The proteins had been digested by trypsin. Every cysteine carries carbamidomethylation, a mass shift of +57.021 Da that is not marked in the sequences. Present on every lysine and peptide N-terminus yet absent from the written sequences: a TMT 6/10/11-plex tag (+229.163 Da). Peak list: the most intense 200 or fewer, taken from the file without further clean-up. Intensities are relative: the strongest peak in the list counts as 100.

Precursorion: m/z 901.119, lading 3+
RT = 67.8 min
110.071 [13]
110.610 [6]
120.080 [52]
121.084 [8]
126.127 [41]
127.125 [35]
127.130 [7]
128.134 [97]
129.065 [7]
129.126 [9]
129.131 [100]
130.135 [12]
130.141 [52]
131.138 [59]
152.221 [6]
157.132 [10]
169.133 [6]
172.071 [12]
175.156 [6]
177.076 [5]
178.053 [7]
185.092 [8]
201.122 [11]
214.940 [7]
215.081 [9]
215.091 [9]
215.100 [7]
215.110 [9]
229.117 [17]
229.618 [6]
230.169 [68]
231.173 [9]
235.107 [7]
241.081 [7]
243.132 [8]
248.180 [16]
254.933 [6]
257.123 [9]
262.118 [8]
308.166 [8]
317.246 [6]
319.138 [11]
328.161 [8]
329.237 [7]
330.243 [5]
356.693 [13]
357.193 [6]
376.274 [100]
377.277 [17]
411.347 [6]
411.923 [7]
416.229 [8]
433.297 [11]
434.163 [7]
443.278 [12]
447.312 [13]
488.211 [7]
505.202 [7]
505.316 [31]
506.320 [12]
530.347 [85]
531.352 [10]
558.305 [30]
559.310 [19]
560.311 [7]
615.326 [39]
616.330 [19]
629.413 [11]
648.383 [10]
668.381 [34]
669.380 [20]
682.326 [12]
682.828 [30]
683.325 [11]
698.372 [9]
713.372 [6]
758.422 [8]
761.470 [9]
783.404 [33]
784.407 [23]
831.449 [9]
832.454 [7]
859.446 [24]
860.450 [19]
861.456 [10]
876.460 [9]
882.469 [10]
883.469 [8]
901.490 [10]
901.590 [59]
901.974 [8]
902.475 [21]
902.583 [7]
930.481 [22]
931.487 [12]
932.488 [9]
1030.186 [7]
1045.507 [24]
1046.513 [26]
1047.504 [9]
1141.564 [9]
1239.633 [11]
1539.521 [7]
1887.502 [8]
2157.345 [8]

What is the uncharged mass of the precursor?
That works out to 2700.335 Da: (m/z − 1.00728) × 3.

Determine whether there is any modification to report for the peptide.
No modifications to list.

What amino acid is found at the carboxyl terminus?
The residue is lysine (K).

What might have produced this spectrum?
{"VNDGPFADFNGVVEEVDYEK": "confident"}

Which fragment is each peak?
y1: 376.274
reporter ion: 129.131
reporter ion: 128.134
whole tag: 230.169
reporter ion: 131.138
immonium F: 120.080
reporter ion: 130.141
reporter ion: 126.127
b4: 615.326
reporter ion: 127.125
y3: 668.381
y4: 783.404
y2: 505.316
b3: 558.305
b8 13C: 1046.513
b8: 1045.507
b6: 859.446
y4 13C: 784.407
b7: 930.481
y3 13C: 669.380
b3 13C: 559.310
b4 13C: 616.330
b6 13C: 860.450
int. VE: 229.117
y1 13C: 377.277
reporter ion: 130.135
int. NG: 172.071
b2: 443.278
y2 13C: 506.320
b7 13C: 931.487
int. FNG: 319.138
y8: 1239.633
int. VE-CO: 201.122
b6 13C2: 861.456
y5: 882.469
reporter ion: 129.126
b7 13C2: 932.488
a6: 831.449
whole tag 13C: 231.173
y5 13C: 883.469
immonium F 13C: 121.084
int. FN: 262.118
a6 13C: 832.454
b3 13C2: 560.311
reporter ion: 127.130
int. DFNG: 434.163
b1: 329.237
int. VD: 215.100

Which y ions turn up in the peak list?
y1, y2, y3, y4, y5 and y8.

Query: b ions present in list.
b1, b2, b3, b4, b6, b7 and b8.

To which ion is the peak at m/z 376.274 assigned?
The signal at m/z 376.274 is annotated y1: the last residue (K), charge 1+.